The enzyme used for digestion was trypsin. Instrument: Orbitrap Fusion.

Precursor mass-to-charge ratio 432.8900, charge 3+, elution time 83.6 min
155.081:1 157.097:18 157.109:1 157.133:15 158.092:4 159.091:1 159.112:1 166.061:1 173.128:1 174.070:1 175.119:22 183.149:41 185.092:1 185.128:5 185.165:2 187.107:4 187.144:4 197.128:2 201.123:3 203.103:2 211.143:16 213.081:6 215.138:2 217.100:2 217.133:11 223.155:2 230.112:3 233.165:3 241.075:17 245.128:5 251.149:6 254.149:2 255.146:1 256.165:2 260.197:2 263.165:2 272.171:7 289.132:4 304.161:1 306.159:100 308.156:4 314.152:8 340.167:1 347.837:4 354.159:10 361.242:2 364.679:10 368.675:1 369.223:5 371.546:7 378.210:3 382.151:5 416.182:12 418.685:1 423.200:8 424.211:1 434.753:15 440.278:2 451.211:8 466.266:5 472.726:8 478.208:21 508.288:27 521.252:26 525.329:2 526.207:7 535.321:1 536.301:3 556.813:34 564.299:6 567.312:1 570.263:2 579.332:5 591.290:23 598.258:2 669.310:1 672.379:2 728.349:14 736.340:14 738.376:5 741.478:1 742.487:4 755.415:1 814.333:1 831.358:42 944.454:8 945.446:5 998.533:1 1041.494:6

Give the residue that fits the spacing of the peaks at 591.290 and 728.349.
A residue mass of 137.059, that of histidine (H), matches the observed gap of 137.059.

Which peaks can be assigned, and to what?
{"y1 +R": 175.12, "y2 +M": 306.16, "y4 +GD": 478.21, "y5 +L": 591.29, "y6 +H": 728.35, "y6^2+": 364.68, "y7 +C": 831.36, "y7^2+": 416.18, "y8^2+ +I": 472.73, "y9 +P": 1041.49, "y9^2+": 521.25, "y9^3+": 347.84, "b2 +VG": 157.10, "b3 +V": 256.17, "y1-H2O": 157.11, "y1-NH3": 158.09, "y2-NH3": 289.13, "y7-NH3": 814.33, "int PI-CO": 183.15, "int VP": 197.13, "int PI": 211.14, "int CH-CO": 213.08, "int IC": 217.10, "int HL-CO": 223.16, "int CH": 241.08, "int HL": 251.15, "int GVP": 254.15, "int PIC": 314.15, "int ICH": 354.16, "int HLGD": 423.20, "int PICH": 451.21, "int PICHL": 564.30}

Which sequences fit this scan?
VGVPICHLGDMR (confident, 99%)